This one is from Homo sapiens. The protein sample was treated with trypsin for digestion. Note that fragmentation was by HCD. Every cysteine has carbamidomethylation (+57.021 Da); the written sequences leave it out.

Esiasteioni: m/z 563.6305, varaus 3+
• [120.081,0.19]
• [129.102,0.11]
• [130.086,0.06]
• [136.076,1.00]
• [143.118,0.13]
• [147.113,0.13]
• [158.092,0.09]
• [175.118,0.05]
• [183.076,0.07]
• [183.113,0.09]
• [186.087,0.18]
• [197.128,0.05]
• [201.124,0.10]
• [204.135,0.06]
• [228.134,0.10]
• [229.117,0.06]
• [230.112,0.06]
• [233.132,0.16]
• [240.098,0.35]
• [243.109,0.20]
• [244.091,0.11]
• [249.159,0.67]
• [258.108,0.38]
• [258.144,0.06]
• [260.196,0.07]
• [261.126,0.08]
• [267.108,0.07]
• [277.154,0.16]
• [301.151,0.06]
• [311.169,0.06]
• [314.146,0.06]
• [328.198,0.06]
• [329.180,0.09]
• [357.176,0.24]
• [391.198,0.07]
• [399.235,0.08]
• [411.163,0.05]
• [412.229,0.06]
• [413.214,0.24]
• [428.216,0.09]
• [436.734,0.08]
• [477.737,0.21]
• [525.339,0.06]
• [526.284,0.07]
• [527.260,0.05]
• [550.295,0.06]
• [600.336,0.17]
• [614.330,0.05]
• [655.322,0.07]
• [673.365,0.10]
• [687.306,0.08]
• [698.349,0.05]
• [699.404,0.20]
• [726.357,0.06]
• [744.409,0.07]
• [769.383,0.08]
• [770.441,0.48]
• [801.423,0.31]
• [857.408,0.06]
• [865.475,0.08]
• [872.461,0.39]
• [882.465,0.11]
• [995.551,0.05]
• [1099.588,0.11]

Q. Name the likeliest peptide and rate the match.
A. {"YLNAGAGGIAGAFIHEK": "99%"}

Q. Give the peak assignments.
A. 120.081 F immonium, 129.102 y1-H2O, 130.086 y1-NH3, 136.076 Y immonium, 147.113 y1, 158.092 NA-CO internal, 186.087 NA internal, 228.134 LN internal, 243.109 NAG internal, 249.159 a2, 258.144 y2-H2O, 267.108 HE internal, 277.154 b2, 314.146 NAGA internal, 391.198 b3, 413.214 y3, 428.216 y8-NH3(2+), 436.734 y8(2+), 527.260 FIHE internal, 550.295 y11(2+), 614.330 y13(2+), 673.365 y5, 687.306 b8-NH3, 744.409 y6, 801.423 y7, 872.461 y8, 1099.588 y11

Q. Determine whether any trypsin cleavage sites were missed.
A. No.

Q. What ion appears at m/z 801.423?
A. m/z: 801.423 | Ion: y7 | Description: the last 7 residues (GAFIHEK), charge 1+

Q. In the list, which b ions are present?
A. b2 and b3.